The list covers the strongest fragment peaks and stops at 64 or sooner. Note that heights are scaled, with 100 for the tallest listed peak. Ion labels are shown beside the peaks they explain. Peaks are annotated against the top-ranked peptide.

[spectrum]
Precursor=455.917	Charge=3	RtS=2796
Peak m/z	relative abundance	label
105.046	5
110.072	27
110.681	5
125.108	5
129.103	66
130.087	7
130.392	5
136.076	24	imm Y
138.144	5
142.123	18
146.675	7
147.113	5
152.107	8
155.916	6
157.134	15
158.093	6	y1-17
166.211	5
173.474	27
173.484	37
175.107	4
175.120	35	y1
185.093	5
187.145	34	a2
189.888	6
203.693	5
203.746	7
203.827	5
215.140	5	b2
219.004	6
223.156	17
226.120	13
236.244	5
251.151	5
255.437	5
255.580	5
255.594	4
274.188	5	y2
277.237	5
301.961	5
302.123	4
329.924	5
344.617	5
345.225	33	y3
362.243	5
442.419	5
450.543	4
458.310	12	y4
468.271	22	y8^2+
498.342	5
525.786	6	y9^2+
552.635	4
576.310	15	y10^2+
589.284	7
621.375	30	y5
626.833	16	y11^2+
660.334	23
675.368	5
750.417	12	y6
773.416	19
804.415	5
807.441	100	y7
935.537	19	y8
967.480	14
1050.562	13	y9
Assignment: LTTDKGEYIAVR (0.99)
Share of listed intensity explained: 45%; Bond coverage: 11 of 11; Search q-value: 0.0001; Protein: Glycine--tRNA ligase beta subunit (glyS, Q72AU3); Position in protein: 106-117; Observed mass: 1364.729 Da

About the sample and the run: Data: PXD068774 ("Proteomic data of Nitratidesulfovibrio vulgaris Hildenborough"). The sample was obtained from Nitratidesulfovibrio vulgaris str. Hildenborough. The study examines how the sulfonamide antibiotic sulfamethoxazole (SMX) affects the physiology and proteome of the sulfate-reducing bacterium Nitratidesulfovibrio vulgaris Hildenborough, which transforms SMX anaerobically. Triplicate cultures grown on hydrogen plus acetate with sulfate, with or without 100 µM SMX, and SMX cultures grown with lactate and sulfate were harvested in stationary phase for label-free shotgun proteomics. Recorded for this sample: strain: Hildenborough DSM 644; material: whole cell pellet; treatment: no sulfamethoxazole; dose: 0 µM; medium: hydrogen, acetate, sulfate; time: day 31, late stationary phase; extract: tryptic digest of crude extract. The protease here was trypsin. These are HCD spectra acquired on Orbitrap Fusion.